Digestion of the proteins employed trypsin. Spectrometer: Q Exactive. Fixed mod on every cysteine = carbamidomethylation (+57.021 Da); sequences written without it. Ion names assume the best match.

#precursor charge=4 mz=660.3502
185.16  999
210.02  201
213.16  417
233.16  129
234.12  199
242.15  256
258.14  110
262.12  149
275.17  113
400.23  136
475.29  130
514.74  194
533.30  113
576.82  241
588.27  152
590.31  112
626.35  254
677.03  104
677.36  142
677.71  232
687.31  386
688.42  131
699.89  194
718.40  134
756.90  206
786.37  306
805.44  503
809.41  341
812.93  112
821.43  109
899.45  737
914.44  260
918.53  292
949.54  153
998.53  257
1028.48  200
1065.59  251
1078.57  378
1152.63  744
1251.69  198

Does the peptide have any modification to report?
No, none.

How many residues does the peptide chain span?
23 residues in total.

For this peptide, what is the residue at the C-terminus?
Lysine, i.e. K.

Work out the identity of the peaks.
y2 275.17
y4 475.29
y5 590.31
y6 718.40
y7 805.44
y8 918.53
y9 1065.59
y9²⁺ 533.30
y10 1152.63
y10²⁺ 576.82
y11 1251.69
y11²⁺ 626.35
y12²⁺ 699.89
y13²⁺ 756.90
y21³⁺ 809.41
b2 213.16
b8 899.45
b9 998.53
y2-NH3 258.14
a2 185.16
int(NF-CO) 234.12
int(IQ) 242.15
int(NF) 262.12

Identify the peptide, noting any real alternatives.
LVTQRDADVQNFVSFISKDSIQK
Reliability: confident, 99%
Other possibilities: none found

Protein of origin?
Enoyl-CoA delta isomerase 1, mitochondrial (ECI1, P42126, Homo sapiens), residues 266 to 288.

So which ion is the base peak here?
Assignment for m/z 185.16: a2, i.e. the first 2 residues (LV), charge 1+, minus CO.

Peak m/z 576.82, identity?
m/z 576.82 = y10²⁺; the last 10 residues (SFISKDSIQK), charge 2+.

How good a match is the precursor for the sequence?
The error is -1.7 ppm relative to the theoretical m/z of 660.3513.